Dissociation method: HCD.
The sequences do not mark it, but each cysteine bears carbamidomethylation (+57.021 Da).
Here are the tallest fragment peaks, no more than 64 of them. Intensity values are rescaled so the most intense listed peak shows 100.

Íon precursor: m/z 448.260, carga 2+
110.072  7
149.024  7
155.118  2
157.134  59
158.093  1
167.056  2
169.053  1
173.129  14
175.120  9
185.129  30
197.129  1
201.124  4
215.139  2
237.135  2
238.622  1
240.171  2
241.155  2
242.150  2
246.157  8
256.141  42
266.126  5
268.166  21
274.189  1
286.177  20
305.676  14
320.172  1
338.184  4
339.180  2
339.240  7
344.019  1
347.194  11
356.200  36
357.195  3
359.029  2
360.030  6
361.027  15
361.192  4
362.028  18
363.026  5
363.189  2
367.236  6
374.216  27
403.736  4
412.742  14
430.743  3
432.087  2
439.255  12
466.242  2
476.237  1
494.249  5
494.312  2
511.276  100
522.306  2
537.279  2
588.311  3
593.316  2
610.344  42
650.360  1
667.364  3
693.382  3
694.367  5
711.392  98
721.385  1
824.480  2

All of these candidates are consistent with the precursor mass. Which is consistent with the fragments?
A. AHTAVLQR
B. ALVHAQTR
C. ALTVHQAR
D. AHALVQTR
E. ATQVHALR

C
The matched b and y ions number 4 for A, 7 for B, 15 for C, 4 for D and 5 for E.

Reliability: 0.99
Peak identities: 175.12 y1, 246.16 y2, 374.22 y3, 511.28 y4, 256.14 y4^2, 610.34 y5, 305.68 y5^2, 711.39 y6, 356.20 y6^2, 824.48 y7, 412.74 y7^2, 185.13 b2, 286.18 b3, 522.31 b5, 650.36 b6, 158.09 y1-NH3, 494.25 y4-NH3, 593.32 y5-NH3, 693.38 y6-H2O, 694.37 y6-NH3, 347.19 y6-H2O^2, 403.74 y7-H2O^2, 268.17 b3-H2O, 367.24 b4-H2O, 157.13 a2, 494.31 a5, 439.26 precursor-H2O^2, 173.13 internal TV-CO, 197.13 internal LT-H2O, 201.12 internal TV, 215.14 internal LT, 237.14 internal VH, 266.13 internal HQ, 320.17 internal TVH-H2O, 338.18 internal TVH, 466.24 internal TVHQ, 110.07 H immonium